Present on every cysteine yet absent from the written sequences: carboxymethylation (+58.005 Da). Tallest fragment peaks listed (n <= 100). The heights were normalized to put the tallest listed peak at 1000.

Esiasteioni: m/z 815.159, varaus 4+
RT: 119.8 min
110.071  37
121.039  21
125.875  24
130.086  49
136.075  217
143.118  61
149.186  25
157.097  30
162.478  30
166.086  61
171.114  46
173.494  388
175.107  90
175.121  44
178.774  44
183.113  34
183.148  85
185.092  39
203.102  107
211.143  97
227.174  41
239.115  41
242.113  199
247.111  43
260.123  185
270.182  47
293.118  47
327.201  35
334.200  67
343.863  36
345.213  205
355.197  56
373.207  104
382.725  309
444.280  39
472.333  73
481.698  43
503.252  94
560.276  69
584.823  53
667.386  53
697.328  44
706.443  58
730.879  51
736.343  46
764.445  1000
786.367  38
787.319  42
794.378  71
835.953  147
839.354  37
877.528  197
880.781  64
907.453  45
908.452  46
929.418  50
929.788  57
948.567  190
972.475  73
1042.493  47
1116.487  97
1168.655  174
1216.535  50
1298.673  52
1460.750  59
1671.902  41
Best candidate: unassigned
Precursor neutral mass: 3256.607 Da

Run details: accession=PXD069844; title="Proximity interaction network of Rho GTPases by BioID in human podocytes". The origin of the sample is Homo sapiens. The sample: material: immortalized podocytes, streptavidin pulldown. The protein sample was treated with trypsin for digestion. Instrument = Orbitrap Fusion.